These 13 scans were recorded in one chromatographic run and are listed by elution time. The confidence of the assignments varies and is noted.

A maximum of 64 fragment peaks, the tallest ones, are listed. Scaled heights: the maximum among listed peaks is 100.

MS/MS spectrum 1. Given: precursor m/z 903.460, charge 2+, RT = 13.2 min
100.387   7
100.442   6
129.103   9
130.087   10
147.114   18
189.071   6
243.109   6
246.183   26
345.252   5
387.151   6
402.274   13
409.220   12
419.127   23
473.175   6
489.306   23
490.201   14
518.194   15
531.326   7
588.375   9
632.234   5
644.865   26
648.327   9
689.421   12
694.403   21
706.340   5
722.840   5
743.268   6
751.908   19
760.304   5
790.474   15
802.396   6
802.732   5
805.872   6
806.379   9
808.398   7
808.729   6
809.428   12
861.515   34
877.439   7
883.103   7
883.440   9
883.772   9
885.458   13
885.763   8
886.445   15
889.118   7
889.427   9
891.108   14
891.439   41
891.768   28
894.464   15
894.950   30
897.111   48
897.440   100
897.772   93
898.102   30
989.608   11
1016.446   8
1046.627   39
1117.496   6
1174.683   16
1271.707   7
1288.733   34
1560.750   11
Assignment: GMDDVNQGKATTVSGVVK (confidence 99%)
Chemical formula: C74H128N22O28S; Monoisotopic mass: 1804.8989 Da; Bond coverage: 16 of 17; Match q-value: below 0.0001; Protein match: Heme-binding protein A (DEACI_0294, A0A8S0W1P5); Protein positions: 170-187
Fragment ions:
100.387   7 none
100.442   6 none
129.103   9 y1-H2O
130.087   10 y1-NH3
147.114   18 y1
189.071   6 b2
243.109   6 NQ internal
246.183   26 y2
345.252   5 y3
387.151   6 none
402.274   13 y4
409.220   12 none
419.127   23 b4
473.175   6 none
489.306   23 y5
490.201   14 a5
518.194   15 b5
531.326   7 none
588.375   9 y6
632.234   5 b6
644.865   26 y13++
648.327   9 none
689.421   12 y7
694.403   21 y14++
706.340   5 none
722.840   5 none
743.268   6 b7-NH3
751.908   19 y15++
760.304   5 b7
790.474   15 y8
802.396   6 none
802.732   5 none
805.872   6 none
806.379   9 none
808.398   7 none
808.729   6 none
809.428   12 y16++
861.515   34 y9
877.439   7 none
883.103   7 none
883.440   9 none
883.772   9 none
885.458   13 none
885.763   8 none
886.445   15 none
889.118   7 none
889.427   9 none
891.108   14 none
891.439   41 none
891.768   28 none
894.464   15 parent-H2O++
894.950   30 parent-NH3++
897.111   48 none
897.440   100 none
897.772   93 none
898.102   30 none
989.608   11 y10
1016.446   8 b10
1046.627   39 y11
1117.496   6 b11
1174.683   16 y12
1271.707   7 y13-NH3
1288.733   34 y13
1560.750   11 b16

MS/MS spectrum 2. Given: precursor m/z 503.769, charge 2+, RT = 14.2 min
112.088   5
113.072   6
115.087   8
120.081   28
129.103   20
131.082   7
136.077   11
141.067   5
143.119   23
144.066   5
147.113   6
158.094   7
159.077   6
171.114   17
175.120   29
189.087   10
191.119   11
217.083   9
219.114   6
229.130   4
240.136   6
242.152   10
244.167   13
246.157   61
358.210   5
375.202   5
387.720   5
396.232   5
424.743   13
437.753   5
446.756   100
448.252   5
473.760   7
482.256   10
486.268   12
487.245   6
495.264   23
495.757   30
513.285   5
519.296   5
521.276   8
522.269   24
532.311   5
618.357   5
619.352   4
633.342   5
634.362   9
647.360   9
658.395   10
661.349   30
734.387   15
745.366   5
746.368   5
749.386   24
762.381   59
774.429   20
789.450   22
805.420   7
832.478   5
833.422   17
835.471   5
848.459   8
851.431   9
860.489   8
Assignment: GTVDIYNPK (confidence 90%)
Chemical formula: C45H71N11O15; Monoisotopic mass: 1005.5131 Da; Bond coverage: 7 of 8; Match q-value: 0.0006; Protein match: 50S ribosomal protein L30e-like (DEACI_0605, A0A8S0W6L9); Protein positions: 148-156
Fragment ions:
112.088   5 none
113.072   6 none
115.087   8 none
120.081   28 none
129.103   20 y1-H2O
131.082   7 a2
136.077   11 immonium Y
141.067   5 b2-H2O
143.119   23 none
144.066   5 none
147.113   6 y1
158.094   7 none
159.077   6 b2
171.114   17 none
175.120   29 none
189.087   10 none
191.119   11 none
217.083   9 none
219.114   6 none
229.130   4 none
240.136   6 b3-H2O
242.152   10 none
244.167   13 y2
246.157   61 none
358.210   5 y3
375.202   5 y6++
387.720   5 none
396.232   5 none
424.743   13 none
437.753   5 none
446.756   100 none
448.252   5 none
473.760   7 none
482.256   10 none
486.268   12 none
487.245   6 none
495.264   23 none
495.757   30 none
513.285   5 none
519.296   5 none
521.276   8 y4
522.269   24 none
532.311   5 none
618.357   5 none
619.352   4 none
633.342   5 none
634.362   9 y5
647.360   9 none
658.395   10 none
661.349   30 none
734.387   15 none
745.366   5 none
746.368   5 none
749.386   24 y6
762.381   59 none
774.429   20 none
789.450   22 none
805.420   7 none
832.478   5 none
833.422   17 none
835.471   5 none
848.459   8 y7
851.431   9 none
860.489   8 none
Further peaks fit a co-eluting peptide: DTLRFEAR (2+, m/z 504.27): y1 175.120, b2 217.083, y2 246.157, b4 486.268, y4 522.269, b5 633.342, b6 762.381, b7 833.422

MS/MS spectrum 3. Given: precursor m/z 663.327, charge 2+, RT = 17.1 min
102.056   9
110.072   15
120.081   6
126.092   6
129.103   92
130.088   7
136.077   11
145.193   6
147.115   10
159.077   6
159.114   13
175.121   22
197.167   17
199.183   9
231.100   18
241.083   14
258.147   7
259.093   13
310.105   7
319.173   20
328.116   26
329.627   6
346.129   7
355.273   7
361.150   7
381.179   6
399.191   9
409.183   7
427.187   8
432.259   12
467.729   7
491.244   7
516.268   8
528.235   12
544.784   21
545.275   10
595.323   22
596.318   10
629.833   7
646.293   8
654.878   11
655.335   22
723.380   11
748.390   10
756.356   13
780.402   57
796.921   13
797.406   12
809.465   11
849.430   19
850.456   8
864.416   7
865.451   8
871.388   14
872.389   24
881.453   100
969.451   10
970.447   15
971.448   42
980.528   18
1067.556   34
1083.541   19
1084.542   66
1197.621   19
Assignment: EESVTGQYLSGR (confidence 99%)
Chemical formula: C55H88N16O22; Monoisotopic mass: 1324.6259 Da; Bond coverage: 9 of 11; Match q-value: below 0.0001; Protein match: UvrABC system protein A (uvrA, A0A8S0Y1N1); Protein positions: 583-594
Fragment ions:
102.056   9 a1
110.072   15 none
120.081   6 none
126.092   6 none
129.103   92 none
130.088   7 none
136.077   11 immonium Y
145.193   6 none
147.115   10 none
159.077   6 none
159.114   13 none
175.121   22 y1
197.167   17 none
199.183   9 none
231.100   18 a2
241.083   14 b2-H2O
258.147   7 VTG internal
259.093   13 b2
310.105   7 none
319.173   20 y3
328.116   26 b3-H2O
329.627   6 none
346.129   7 b3
355.273   7 none
361.150   7 none
381.179   6 none
399.191   9 none
409.183   7 none
427.187   8 b4-H2O
432.259   12 y4
467.729   7 none
491.244   7 none
516.268   8 none
528.235   12 b5-H2O
544.784   21 none
545.275   10 none
595.323   22 y5
596.318   10 none
629.833   7 none
646.293   8 none
654.878   11 none
655.335   22 none
723.380   11 y6
748.390   10 none
756.356   13 none
780.402   57 y7
796.921   13 none
797.406   12 none
809.465   11 none
849.430   19 none
850.456   8 none
864.416   7 y8-NH3
865.451   8 none
871.388   14 none
872.389   24 none
881.453   100 y8
969.451   10 none
970.447   15 none
971.448   42 none
980.528   18 y9
1067.556   34 y10
1083.541   19 none
1084.542   66 none
1197.621   19 none

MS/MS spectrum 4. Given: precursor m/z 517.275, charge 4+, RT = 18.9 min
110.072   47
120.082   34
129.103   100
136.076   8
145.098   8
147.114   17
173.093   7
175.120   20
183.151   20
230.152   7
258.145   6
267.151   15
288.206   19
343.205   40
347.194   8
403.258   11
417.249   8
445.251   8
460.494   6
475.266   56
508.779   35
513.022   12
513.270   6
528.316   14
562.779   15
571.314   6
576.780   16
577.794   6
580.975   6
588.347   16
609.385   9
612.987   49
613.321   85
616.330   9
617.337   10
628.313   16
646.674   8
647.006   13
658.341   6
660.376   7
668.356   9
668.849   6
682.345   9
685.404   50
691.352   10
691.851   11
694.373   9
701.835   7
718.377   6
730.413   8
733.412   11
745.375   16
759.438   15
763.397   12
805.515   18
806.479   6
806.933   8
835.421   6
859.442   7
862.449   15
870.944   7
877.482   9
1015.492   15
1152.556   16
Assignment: KTPEGEFRDIAHPISAAAR (confidence 90%)
Chemical formula: C90H144N28O28; Monoisotopic mass: 2065.0705 Da; Bond coverage: 7 of 18; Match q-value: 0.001; Protein match: Putative septation protein SpoVG (spoVG, A0A8S0X393); Protein positions: 51-69
Fragment ions:
110.072   47 immonium H
120.082   34 immonium F
129.103   100 none
136.076   8 none
145.098   8 none
147.114   17 none
173.093   7 none
175.120   20 y1
183.151   20 none
230.152   7 b2
258.145   6 none
267.151   15 none
288.206   19 none
343.205   40 y7++
347.194   8 none
403.258   11 none
417.249   8 none
445.251   8 none
460.494   6 none
475.266   56 y5
508.779   35 none
513.022   12 parent-NH3++++
513.270   6 b5
528.316   14 none
562.779   15 none
571.314   6 none
576.780   16 none
577.794   6 none
580.975   6 none
588.347   16 y6
609.385   9 none
612.987   49 y17+++
613.321   85 y17+++ M+1
616.330   9 none
617.337   10 none
628.313   16 none
646.674   8 y18+++
647.006   13 y18+++ M+1
658.341   6 none
660.376   7 none
668.356   9 none
668.849   6 none
682.345   9 b12-H2O++
685.404   50 y7
691.352   10 b12++
691.851   11 b12++ M+1
694.373   9 none
701.835   7 none
718.377   6 none
730.413   8 none
733.412   11 none
745.375   16 none
759.438   15 none
763.397   12 none
805.515   18 none
806.479   6 none
806.933   8 none
835.421   6 none
859.442   7 none
862.449   15 none
870.944   7 none
877.482   9 none
1015.492   15 none
1152.556   16 none

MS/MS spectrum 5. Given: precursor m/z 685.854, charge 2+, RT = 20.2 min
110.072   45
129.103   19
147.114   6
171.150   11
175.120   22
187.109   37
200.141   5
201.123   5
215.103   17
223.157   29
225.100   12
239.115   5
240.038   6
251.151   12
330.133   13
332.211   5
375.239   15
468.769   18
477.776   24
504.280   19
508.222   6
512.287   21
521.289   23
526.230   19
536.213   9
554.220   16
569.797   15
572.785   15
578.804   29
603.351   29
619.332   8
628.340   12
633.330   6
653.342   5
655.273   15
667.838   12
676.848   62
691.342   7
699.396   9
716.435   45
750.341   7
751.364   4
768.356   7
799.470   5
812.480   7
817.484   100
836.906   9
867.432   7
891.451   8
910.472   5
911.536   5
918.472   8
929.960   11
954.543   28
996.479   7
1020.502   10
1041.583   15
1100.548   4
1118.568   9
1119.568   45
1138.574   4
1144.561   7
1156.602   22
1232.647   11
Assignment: DVDSHTLVESIR (confidence 99%)
Chemical formula: C57H95N17O22; Monoisotopic mass: 1369.6838 Da; Bond coverage: 10 of 11; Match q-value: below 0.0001; Protein match: Stage 0 sporulation protein A homolog (DEACI_2521, A0A8S0WZ89); Protein positions: 105-116
Fragment ions:
110.072   45 immonium H
129.103   19 none
147.114   6 none
171.150   11 none
175.120   22 y1
187.109   37 a2
200.141   5 none
201.123   5 SI internal
215.103   17 b2
223.157   29 none
225.100   12 SH internal
239.115   5 HT internal
240.038   6 none
251.151   12 none
330.133   13 b3
332.211   5 none
375.239   15 y3
468.769   18 y8-H2O++
477.776   24 y8++
504.280   19 y4
508.222   6 none
512.287   21 y9-H2O++
521.289   23 y9++
526.230   19 a5
536.213   9 b5-H2O
554.220   16 b5
569.797   15 y10-H2O++
572.785   15 none
578.804   29 y10++
603.351   29 y5
619.332   8 y11-H2O++
628.340   12 y11++
633.330   6 none
653.342   5 none
655.273   15 b6
667.838   12 none
676.848   62 parent-H2O++
691.342   7 none
699.396   9 none
716.435   45 y6
750.341   7 b7-H2O
751.364   4 none
768.356   7 b7
799.470   5 y7-H2O
812.480   7 none
817.484   100 y7
836.906   9 none
867.432   7 b8
891.451   8 none
910.472   5 none
911.536   5 none
918.472   8 none
929.960   11 none
954.543   28 y8
996.479   7 b9
1020.502   10 none
1041.583   15 y9
1100.548   4 none
1118.568   9 none
1119.568   45 none
1138.574   4 none
1144.561   7 none
1156.602   22 y10
1232.647   11 none

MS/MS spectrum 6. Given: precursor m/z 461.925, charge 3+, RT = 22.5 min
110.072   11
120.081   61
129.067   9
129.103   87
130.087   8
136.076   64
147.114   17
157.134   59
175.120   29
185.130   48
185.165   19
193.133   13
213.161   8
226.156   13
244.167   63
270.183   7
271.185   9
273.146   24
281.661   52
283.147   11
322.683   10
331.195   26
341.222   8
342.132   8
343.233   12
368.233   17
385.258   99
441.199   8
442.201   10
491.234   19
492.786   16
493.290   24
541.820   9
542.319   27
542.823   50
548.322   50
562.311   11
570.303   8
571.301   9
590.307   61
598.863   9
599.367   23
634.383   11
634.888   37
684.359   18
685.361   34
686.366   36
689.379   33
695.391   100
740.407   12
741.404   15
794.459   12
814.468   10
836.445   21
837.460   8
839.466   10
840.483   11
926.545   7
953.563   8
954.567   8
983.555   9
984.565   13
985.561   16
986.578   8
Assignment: AGPHQVVFYPLR (confidence 99%)
Chemical formula: C66H98N18O15; Monoisotopic mass: 1382.7459 Da; Bond coverage: 7 of 11; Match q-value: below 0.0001; Protein match: Stage 0 sporulation protein A homolog (DEACI_2534, A0A8S0WPE4); Protein positions: 94-105
Fragment ions:
110.072   11 immonium H
120.081   61 immonium F
129.067   9 b2
129.103   87 none
130.087   8 none
136.076   64 immonium Y
147.114   17 none
157.134   59 none
175.120   29 y1
185.130   48 none
185.165   19 none
193.133   13 y3++
213.161   8 none
226.156   13 none
244.167   63 none
270.183   7 none
271.185   9 none
273.146   24 none
281.661   52 none
283.147   11 none
322.683   10 none
331.195   26 none
341.222   8 none
342.132   8 none
343.233   12 none
368.233   17 y3-NH3
385.258   99 y3
441.199   8 none
442.201   10 none
491.234   19 b5
492.786   16 none
493.290   24 none
541.820   9 none
542.319   27 none
542.823   50 none
548.322   50 y4
562.311   11 a6
570.303   8 none
571.301   9 none
590.307   61 b6
598.863   9 none
599.367   23 none
634.383   11 none
634.888   37 none
684.359   18 none
685.361   34 none
686.366   36 none
689.379   33 b7
695.391   100 y5
740.407   12 none
741.404   15 none
794.459   12 y6
814.468   10 none
836.445   21 b8
837.460   8 none
839.466   10 none
840.483   11 none
926.545   7 none
953.563   8 none
954.567   8 none
983.555   9 none
984.565   13 none
985.561   16 none
986.578   8 none

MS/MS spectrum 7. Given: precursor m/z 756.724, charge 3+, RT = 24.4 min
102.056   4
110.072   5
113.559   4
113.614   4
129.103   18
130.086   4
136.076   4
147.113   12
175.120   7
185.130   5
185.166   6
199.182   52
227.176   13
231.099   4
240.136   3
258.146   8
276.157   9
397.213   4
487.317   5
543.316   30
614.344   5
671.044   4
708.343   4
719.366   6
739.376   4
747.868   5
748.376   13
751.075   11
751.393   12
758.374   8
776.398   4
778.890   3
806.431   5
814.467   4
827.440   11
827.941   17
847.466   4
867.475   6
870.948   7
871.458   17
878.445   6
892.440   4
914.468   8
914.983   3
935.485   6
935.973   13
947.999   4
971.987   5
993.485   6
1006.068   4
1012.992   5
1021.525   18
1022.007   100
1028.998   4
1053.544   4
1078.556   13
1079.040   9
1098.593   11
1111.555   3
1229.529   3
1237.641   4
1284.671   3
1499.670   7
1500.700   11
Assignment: IIGDESPMTARPADSLAPGLEK (confidence 90%)
Chemical formula: C97H162N26O34S; Monoisotopic mass: 2267.1467 Da; Bond coverage: 9 of 21; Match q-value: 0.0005; Protein match: Acetyl-CoA carboxylase (DEACI_2500, A0A8S0WGS3); Protein positions: 388-409
Fragment ions:
102.056   4 immonium E
110.072   5 none
113.559   4 none
113.614   4 none
129.103   18 y1-H2O
130.086   4 y1-NH3
136.076   4 none
147.113   12 y1
175.120   7 none
185.130   5 none
185.166   6 none
199.182   52 a2
227.176   13 b2
231.099   4 none
240.136   3 none
258.146   8 y2-H2O
276.157   9 y2
397.213   4 PGLE internal
487.317   5 none
543.316   30 y5
614.344   5 y6
671.044   4 none
708.343   4 none
719.366   6 none
739.376   4 none
747.868   5 none
748.376   13 none
751.075   11 none
751.393   12 none
758.374   8 none
776.398   4 none
778.890   3 none
806.431   5 none
814.467   4 y8
827.440   11 y16++
827.941   17 y16++ M+1
847.466   4 none
867.475   6 none
870.948   7 y17++
871.458   17 none
878.445   6 none
892.440   4 none
914.468   8 none
914.983   3 none
935.485   6 y18++
935.973   13 none
947.999   4 none
971.987   5 none
993.485   6 none
1006.068   4 none
1012.992   5 y20-NH3++
1021.525   18 none
1022.007   100 none
1028.998   4 none
1053.544   4 none
1078.556   13 none
1079.040   9 none
1098.593   11 none
1111.555   3 none
1229.529   3 none
1237.641   4 none
1284.671   3 none
1499.670   7 none
1500.700   11 none

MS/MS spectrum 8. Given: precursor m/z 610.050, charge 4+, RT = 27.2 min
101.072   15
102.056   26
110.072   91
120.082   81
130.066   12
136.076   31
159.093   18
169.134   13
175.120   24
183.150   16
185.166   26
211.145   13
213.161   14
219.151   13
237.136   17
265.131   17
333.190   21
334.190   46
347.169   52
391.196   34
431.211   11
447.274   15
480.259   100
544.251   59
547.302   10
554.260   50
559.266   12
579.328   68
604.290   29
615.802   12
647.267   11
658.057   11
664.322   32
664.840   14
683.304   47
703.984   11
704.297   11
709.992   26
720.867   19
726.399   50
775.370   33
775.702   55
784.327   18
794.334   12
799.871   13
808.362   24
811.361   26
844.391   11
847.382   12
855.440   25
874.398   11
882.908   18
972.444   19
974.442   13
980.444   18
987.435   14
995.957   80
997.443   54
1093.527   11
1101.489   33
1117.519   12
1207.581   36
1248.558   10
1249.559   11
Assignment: LPVHPEAFSDHPLWQEYSER (confidence 99%)
Chemical formula: C112H157N29O33; Monoisotopic mass: 2436.1499 Da; Bond coverage: 15 of 19; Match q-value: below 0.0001; Protein match: Sulphite reductase, subunit A (DEACI_4025, A0A8S0WIA2); Protein positions: 201-220
Fragment ions:
101.072   15 immonium Q
102.056   26 immonium E
110.072   91 immonium H
120.082   81 immonium F
130.066   12 none
136.076   31 immonium Y
159.093   18 immonium W
169.134   13 none
175.120   24 y1
183.150   16 a2
185.166   26 none
211.145   13 b2
213.161   14 none
219.151   13 none
237.136   17 VH internal
265.131   17 none
333.190   21 none
334.190   46 PVH internal
347.169   52 none
391.196   34 y3
431.211   11 none
447.274   15 b4
480.259   100 none
544.251   59 none
547.302   10 none
554.260   50 y4
559.266   12 none
579.328   68 none
604.290   29 y9++
615.802   12 b11++
647.267   11 PEAFSD internal
658.057   11 none
664.322   32 b12++
664.840   14 none
683.304   47 y5
703.984   11 none
704.297   11 none
709.992   26 y17+++
720.867   19 b13++
726.399   50 b7-H2O
775.370   33 y19+++
775.702   55 y19+++ M+1
784.327   18 none
794.334   12 y6-NH3
799.871   13 none
808.362   24 none
811.361   26 y6
844.391   11 none
847.382   12 y13++
855.440   25 none
874.398   11 y14-NH3++
882.908   18 y14++
972.444   19 none
974.442   13 none
980.444   18 none
987.435   14 y16-NH3++
995.957   80 y16++
997.443   54 y7
1093.527   11 b10
1101.489   33 none
1117.519   12 none
1207.581   36 y9
1248.558   10 none
1249.559   11 none

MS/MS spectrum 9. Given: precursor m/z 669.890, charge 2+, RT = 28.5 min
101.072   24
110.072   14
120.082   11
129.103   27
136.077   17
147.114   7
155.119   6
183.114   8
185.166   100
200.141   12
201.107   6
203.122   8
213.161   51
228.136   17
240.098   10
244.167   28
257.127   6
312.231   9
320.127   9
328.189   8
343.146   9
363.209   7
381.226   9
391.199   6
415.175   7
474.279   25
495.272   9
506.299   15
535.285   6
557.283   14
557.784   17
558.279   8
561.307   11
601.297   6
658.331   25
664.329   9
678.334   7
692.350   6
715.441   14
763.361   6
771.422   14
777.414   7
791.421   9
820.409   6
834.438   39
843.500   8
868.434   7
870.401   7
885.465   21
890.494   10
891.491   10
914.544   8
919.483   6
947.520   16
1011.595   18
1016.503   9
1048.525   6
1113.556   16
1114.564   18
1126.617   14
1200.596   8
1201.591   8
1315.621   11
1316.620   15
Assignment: LVDPAQGVVAELK (confidence 99%)
Chemical formula: C60H103N15O19; Monoisotopic mass: 1337.7555 Da; Bond coverage: 6 of 12; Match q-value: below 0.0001; Protein match: Glutamate racemase (murI, A0A8S0XA50); Protein positions: 227-239
Fragment ions:
101.072   24 immonium Q
110.072   14 none
120.082   11 none
129.103   27 y1-H2O
136.077   17 none
147.114   7 y1
155.119   6 none
183.114   8 none
185.166   100 a2
200.141   12 none
201.107   6 none
203.122   8 none
213.161   51 b2
228.136   17 none
240.098   10 none
244.167   28 none
257.127   6 AQG internal
312.231   9 none
320.127   9 none
328.189   8 b3
343.146   9 none
363.209   7 none
381.226   9 none
391.199   6 none
415.175   7 none
474.279   25 none
495.272   9 none
506.299   15 y10++
535.285   6 none
557.283   14 none
557.784   17 none
558.279   8 none
561.307   11 none
601.297   6 none
658.331   25 none
664.329   9 b7-NH3
678.334   7 none
692.350   6 none
715.441   14 y7
763.361   6 none
771.422   14 none
777.414   7 none
791.421   9 none
820.409   6 none
834.438   39 none
843.500   8 y8
868.434   7 none
870.401   7 none
885.465   21 none
890.494   10 none
891.491   10 none
914.544   8 y9
919.483   6 none
947.520   16 none
1011.595   18 y10
1016.503   9 none
1048.525   6 none
1113.556   16 none
1114.564   18 none
1126.617   14 y11
1200.596   8 none
1201.591   8 none
1315.621   11 none
1316.620   15 none
Further peaks fit a co-eluting peptide: IVVMKDGFIQQVDSPMNLYNHPK (4+, m/z 669.10): y2 244.167, b3 312.231, y3 381.226, y4 495.272, y6 771.422, y7 885.465, y8 1016.503, y9 1113.556, y10 1200.596, y11 1315.621

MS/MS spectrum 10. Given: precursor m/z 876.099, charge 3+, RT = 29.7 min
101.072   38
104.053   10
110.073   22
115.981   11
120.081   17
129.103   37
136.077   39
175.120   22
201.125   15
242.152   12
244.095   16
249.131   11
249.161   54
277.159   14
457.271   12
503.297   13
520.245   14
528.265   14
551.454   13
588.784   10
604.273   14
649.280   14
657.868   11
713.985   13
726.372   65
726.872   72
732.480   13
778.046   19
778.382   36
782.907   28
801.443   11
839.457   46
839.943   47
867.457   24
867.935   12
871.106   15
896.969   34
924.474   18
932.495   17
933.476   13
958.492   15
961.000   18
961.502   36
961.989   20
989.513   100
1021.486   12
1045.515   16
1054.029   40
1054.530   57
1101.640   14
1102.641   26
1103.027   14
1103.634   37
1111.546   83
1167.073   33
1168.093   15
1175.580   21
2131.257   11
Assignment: YLQDEGGADLLPTTIDSYTRQNR (confidence 99%)
Chemical formula: C112H176N32O41; Monoisotopic mass: 2625.2671 Da; Bond coverage: 12 of 22; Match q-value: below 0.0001; Protein match: Glutamate mutase epsilon subunit (glmE, A0A8S0VVH7); Protein positions: 81-103
Fragment ions:
101.072   38 immonium Q
104.053   10 none
110.073   22 none
115.981   11 none
120.081   17 none
129.103   37 none
136.077   39 immonium Y
175.120   22 y1
201.125   15 none
242.152   12 LQ internal
244.095   16 QD internal
249.131   11 none
249.161   54 a2
277.159   14 b2
457.271   12 none
503.297   13 none
520.245   14 b4
528.265   14 none
551.454   13 none
588.784   10 none
604.273   14 none
649.280   14 none
657.868   11 none
713.985   13 none
726.372   65 y12++
726.872   72 y12++ M+1
732.480   13 none
778.046   19 none
778.382   36 none
782.907   28 y13++
801.443   11 none
839.457   46 y14++
839.943   47 none
867.457   24 none
867.935   12 none
871.106   15 none
896.969   34 y15++
924.474   18 y7
932.495   17 y16++
933.476   13 none
958.492   15 none
961.000   18 y17++
961.502   36 y17++ M+1
961.989   20 none
989.513   100 y18++
1021.486   12 y8-H2O
1045.515   16 y19-NH3++
1054.029   40 y19++
1054.530   57 y19++ M+1
1101.640   14 none
1102.641   26 none
1103.027   14 y20-NH3++
1103.634   37 none
1111.546   83 y20++
1167.073   33 y21-NH3++
1168.093   15 none
1175.580   21 b11
2131.257   11 none

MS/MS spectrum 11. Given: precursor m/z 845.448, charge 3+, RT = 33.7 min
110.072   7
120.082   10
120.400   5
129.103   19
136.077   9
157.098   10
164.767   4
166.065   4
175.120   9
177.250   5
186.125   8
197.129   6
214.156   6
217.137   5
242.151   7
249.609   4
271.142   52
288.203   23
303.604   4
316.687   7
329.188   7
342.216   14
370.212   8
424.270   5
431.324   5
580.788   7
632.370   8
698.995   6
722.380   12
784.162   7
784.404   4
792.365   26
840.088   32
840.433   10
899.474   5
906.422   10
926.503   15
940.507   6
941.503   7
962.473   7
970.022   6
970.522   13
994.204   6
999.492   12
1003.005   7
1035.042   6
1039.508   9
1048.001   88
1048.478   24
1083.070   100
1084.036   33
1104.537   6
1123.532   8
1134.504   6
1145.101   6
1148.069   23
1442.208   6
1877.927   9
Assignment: GVNVPESPIELPAVTERDIDDIR (confidence 90%)
Chemical formula: C109H180N30O39; Monoisotopic mass: 2533.3024 Da; Bond coverage: 7 of 22; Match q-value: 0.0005; Protein match: Pyruvate kinase (DEACI_2592, A0A8S0WZE6); Protein positions: 156-178
Fragment ions:
110.072   7 none
120.082   10 none
120.400   5 none
129.103   19 a2
136.077   9 none
157.098   10 b2
164.767   4 none
166.065   4 none
175.120   9 y1
177.250   5 none
186.125   8 none
197.129   6 none
214.156   6 none
217.137   5 none
242.151   7 none
249.609   4 none
271.142   52 b3
288.203   23 y2
303.604   4 none
316.687   7 none
329.188   7 none
342.216   14 a4
370.212   8 b4
424.270   5 none
431.324   5 none
580.788   7 none
632.370   8 none
698.995   6 none
722.380   12 none
784.162   7 none
784.404   4 none
792.365   26 none
840.088   32 none
840.433   10 none
899.474   5 none
906.422   10 none
926.503   15 y16++
940.507   6 none
941.503   7 none
962.473   7 none
970.022   6 y17++
970.522   13 y17++ M+1
994.204   6 none
999.492   12 none
1003.005   7 none
1035.042   6 none
1039.508   9 none
1048.001   88 none
1048.478   24 none
1083.070   100 y19++
1084.036   33 none
1104.537   6 none
1123.532   8 none
1134.504   6 none
1145.101   6 none
1148.069   23 none
1442.208   6 none
1877.927   9 none

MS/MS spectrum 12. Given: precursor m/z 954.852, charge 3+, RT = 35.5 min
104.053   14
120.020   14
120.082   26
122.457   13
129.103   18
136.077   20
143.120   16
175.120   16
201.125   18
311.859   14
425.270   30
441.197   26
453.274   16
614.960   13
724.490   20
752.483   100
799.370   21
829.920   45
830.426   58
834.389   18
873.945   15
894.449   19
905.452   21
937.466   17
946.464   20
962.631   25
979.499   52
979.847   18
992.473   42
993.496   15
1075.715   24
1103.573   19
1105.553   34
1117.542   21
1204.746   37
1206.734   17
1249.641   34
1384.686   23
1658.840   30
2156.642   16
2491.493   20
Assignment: RIAAAGLVPIIEPEVDILSADKAESER (confidence 90%)
Chemical formula: C125H212N34O42; Monoisotopic mass: 2861.5498 Da; Bond coverage: 10 of 26; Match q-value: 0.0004; Protein match: fructose-bisphosphate aldolase (DEACI_0562, A0A8S0WYF7); Protein positions: 176-202
Fragment ions:
104.053   14 none
120.020   14 none
120.082   26 none
122.457   13 none
129.103   18 none
136.077   20 none
143.120   16 none
175.120   16 y1
201.125   18 LS internal
311.859   14 none
425.270   30 b9++
441.197   26 none
453.274   16 PIIE internal
614.960   13 none
724.490   20 a8
752.483   100 b8
799.370   21 none
829.920   45 y15++
830.426   58 y15++ M+1
834.389   18 y7
873.945   15 none
894.449   19 y16++
905.452   21 y8
937.466   17 none
946.464   20 none
962.631   25 b10
979.499   52 none
979.847   18 none
992.473   42 y9
993.496   15 none
1075.715   24 b11
1103.573   19 none
1105.553   34 y10
1117.542   21 none
1204.746   37 b12
1206.734   17 none
1249.641   34 none
1384.686   23 none
1658.840   30 y15
2156.642   16 none
2491.493   20 none

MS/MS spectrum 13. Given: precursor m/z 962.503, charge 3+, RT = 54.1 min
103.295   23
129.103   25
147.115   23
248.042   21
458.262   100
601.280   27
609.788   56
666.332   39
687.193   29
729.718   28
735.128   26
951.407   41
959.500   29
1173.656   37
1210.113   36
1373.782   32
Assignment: SNFKGGSSGELATIYSIVDSLTSLPDVK (confidence 60%); alternatively something unlisted (confidence 40%)
Fragment ions:
103.295   23 none
129.103   25 y1-H2O
147.115   23 y1
248.042   21 none
458.262   100 y4
601.280   27 none
609.788   56 b13-H2O++
666.332   39 b14-H2O++
687.193   29 none
729.718   28 none
735.128   26 none
951.407   41 b10
959.500   29 none
1173.656   37 y11
1210.113   36 none
1373.782   32 none

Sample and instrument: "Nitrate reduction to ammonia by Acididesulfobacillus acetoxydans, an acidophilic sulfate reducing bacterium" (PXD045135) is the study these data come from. Material from Acididesulfobacillus acetoxydans was analysed. The sample: strain: DSM 29876; material: cells; medium: anoxic basal medium with glycerol and yeast extract; time: mid-exponential phase; treatment: nitrate as electron acceptor (20 mM nitrate). Proteolysis was carried out with trypsin. MS instrument: Orbitrap Exploris 480 | fragmentation: HCD.